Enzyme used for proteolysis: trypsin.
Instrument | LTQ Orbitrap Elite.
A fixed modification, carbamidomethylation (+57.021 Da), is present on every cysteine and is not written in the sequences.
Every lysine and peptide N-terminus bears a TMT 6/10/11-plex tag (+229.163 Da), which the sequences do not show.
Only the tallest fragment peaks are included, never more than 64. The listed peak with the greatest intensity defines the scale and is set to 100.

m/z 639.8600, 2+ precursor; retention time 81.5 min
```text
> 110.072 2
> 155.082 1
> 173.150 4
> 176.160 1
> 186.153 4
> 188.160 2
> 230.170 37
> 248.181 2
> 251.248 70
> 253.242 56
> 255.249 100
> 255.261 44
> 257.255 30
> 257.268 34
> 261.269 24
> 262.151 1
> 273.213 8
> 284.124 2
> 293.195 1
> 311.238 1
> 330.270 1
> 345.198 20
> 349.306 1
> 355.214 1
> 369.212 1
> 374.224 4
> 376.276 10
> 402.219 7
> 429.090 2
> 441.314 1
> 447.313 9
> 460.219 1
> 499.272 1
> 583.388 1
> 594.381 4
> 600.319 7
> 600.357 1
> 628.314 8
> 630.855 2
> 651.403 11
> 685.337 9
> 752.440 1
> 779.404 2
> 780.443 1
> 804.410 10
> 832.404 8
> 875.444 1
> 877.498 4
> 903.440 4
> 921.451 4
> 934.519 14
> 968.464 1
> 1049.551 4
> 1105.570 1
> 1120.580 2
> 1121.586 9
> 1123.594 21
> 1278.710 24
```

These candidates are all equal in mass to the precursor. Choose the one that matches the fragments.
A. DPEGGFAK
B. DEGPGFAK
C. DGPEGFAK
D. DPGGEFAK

Option C. Number of matched b and y ions: 10 for A, 10 for B, 14 for C and 10 for D.

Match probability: 0.99
Peak identities: cleaved tag 230.17 | p 1278.71 | b(1) 345.20 | y(7) 934.52 | y(4) 651.40 | y(1) 376.28 | a(6) 804.41 | y(2) 447.31 | b(5) 685.34 | b(6) 832.40 | b(4) 628.31 | b(2) 402.22 | a(4) 600.32 | y(3) 594.38 | y(6) 877.50 | a(2) 374.22 | b(7) 903.44 | p-18^2+ 630.86 | y(5) 780.44 | b(3) 499.27 | a(7) 875.44